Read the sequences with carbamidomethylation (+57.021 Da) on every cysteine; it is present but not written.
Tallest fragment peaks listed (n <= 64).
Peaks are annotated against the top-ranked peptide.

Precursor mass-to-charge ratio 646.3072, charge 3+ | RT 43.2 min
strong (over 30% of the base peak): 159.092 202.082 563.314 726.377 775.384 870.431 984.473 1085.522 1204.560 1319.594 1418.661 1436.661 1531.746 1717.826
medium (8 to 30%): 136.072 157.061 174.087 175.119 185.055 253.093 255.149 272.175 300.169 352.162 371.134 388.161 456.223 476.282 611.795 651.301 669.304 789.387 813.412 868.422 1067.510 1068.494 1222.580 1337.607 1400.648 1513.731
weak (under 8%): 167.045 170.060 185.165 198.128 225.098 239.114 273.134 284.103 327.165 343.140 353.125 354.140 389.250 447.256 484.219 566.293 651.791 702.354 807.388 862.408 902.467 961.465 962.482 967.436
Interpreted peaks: 175.119 is y1; 389.250 is y3; 476.282 is y4; 563.314 is y5; 726.377 is y6; 813.412 is y7; 870.431 is y8; 984.473 is y9; 1085.522 is y10; 1222.580 is y11; 611.795 is y11 2+; 1337.607 is y12; 669.304 is y12 2+; 775.384 is y14 2+; 868.422 is y15 2+; 202.082 is b2; 388.161 is b3; 1068.494 is y10-NH3; 1204.560 is y11-H2O; 1319.594 is y12-H2O; 1418.661 is y13-H2O; 1531.746 is y14-H2O; 1717.826 is y15-H2O; 185.055 is b2-NH3; 371.134 is b3-NH3; 484.219 is b4-NH3; 174.087 is a2; 225.098 is int. DH-CO; 239.114 is int. HT; 253.093 is int. DH; 272.175 is int. WL-CO; 300.169 is int. WL; 352.162 is int. VDH; 354.140 is int. DHT; 159.092 is imm(W)
Candidate peptides:
  SNWLVDHTNGSYSSTLR - 99%
Theoretical neutral mass: 1935.9075 Da
Matched intensity: 78%
Cleavages seen: 13 of 16
Source protein: Uncharacterized protein (SMACR_00073, A0A8S8ZF66)
Species: Sordaria macrospora
Measured neutral mass: 1935.900 Da
Order taken from the database: S1-N2, L4-V5, T15-L16

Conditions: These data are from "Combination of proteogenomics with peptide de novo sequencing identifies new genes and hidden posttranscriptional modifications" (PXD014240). Origin (species): Sordaria macrospora. Recorded for this sample: strain: R19027 (wild type); genotype: wild type; genome: PRJNA391581; material: mycelium; time: 7 days; medium: BMM liquid medium; method: trypsin digestion, pH 8. The protease here was trypsin.